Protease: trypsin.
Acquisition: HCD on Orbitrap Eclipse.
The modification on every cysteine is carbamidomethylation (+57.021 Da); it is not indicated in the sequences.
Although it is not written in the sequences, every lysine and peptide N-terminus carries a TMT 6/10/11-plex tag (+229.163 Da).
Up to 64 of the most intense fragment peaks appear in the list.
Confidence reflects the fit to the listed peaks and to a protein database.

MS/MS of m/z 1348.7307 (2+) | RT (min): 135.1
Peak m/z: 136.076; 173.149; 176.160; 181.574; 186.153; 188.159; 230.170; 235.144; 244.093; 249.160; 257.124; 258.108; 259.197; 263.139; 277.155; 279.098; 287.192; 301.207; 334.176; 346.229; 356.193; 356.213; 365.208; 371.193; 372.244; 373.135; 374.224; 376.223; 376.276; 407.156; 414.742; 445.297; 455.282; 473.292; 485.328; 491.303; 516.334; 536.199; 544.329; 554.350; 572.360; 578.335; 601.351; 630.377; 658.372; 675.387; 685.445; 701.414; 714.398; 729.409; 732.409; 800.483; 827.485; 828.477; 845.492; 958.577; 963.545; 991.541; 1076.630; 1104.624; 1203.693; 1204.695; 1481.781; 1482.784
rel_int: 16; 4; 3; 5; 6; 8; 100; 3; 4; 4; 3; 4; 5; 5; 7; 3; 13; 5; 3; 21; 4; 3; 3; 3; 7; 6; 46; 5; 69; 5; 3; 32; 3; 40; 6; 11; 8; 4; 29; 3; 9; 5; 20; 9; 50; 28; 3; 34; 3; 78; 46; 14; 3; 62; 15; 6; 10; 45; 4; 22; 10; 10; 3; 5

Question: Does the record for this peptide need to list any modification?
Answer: No modification to report.

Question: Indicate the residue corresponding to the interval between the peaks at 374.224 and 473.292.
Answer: The observed gap, 99.068, agrees with the residue mass of valine (V), 99.068.

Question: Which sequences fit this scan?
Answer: GSVAGGAVYLVYDQELLGPSDK (confidence 0.99)

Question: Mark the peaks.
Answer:
ion	m/z
y1	376.276
y2	491.303
y3	578.335
y4	675.387
y5	732.409
y6	845.492
y7	958.577
b1	287.192
b2	374.224
b3	473.292
b4	544.329
b5	601.351
b6	658.372
b7	729.409
b8	828.477
b9	991.541
b10	1104.624
b11	1203.693
b13	1481.781
y5-H2O	714.398
y6-H2O	827.485
b2-H2O	356.213
b3-H2O	455.282
a1	259.197
a2	346.229
a3	445.297
a4	516.334
a6	630.377
a7	701.414
a8	800.483
a9	963.545
a10	1076.630
int VY-CO	235.144
int DQ	244.093
int YL-CO	249.160
int AGGA	257.124
int QE	258.108
int VY	263.139
int YL	277.155
int YD	279.098
int AVY	334.176
int QEL	371.193
int DQE	373.135
int VYL	376.223
int YDQ	407.156
int YDQE	536.199
immonium Y	136.076
cleaved tag	230.170
b11 isotope	1204.695
b13 isotope	1482.784

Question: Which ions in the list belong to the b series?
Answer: b1, b2, b3, b4, b5, b6, b7, b8, b9, b10, b11 and b13.

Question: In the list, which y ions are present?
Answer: y1, y2, y3, y4, y5, y6 and y7.